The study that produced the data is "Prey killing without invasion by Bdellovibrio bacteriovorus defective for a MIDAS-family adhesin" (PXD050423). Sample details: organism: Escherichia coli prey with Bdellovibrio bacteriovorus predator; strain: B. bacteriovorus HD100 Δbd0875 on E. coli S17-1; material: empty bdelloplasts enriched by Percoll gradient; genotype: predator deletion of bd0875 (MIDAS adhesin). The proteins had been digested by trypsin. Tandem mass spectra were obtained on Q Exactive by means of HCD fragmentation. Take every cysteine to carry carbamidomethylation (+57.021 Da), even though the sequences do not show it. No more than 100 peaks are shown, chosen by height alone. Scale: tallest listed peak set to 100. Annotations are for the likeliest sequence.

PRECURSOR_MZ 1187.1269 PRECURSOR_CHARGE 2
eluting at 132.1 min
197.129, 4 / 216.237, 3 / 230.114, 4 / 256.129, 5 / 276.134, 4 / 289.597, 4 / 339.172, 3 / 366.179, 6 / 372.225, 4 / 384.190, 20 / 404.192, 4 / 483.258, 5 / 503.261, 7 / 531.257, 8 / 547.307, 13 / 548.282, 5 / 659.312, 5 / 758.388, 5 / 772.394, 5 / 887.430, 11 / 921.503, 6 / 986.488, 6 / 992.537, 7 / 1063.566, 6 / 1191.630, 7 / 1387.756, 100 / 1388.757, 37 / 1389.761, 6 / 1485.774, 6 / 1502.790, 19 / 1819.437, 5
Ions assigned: b2 at 197.129, int TQ at 230.114, int PGT at 256.129, int QF at 276.134, int PGTQ at 384.190, int QFQ at 404.192, b5 at 483.258, int PGTQF at 531.257, y5 at 547.307, int PGTQFQ at 659.312, b7 at 758.388, y8 at 921.503, b9 at 986.488, y9 at 992.537, y10 at 1063.566, y11 at 1191.630, y13 at 1387.756, y13 M+1 at 1388.757, y13 M+2 at 1389.761, y14-NH3 at 1485.774, y14 at 1502.790
Possible peptides:
- VPGTQFQLDPVQAAFNIGAMIR (confidence 90%)
Modified residues: none
Formula: C107H169N29O30S
Monoisotopic mass: 2372.2311 Da
Error: +3.4 ppm
Explained intensity: 84%
Backbone bonds with an ion: 10 of 21
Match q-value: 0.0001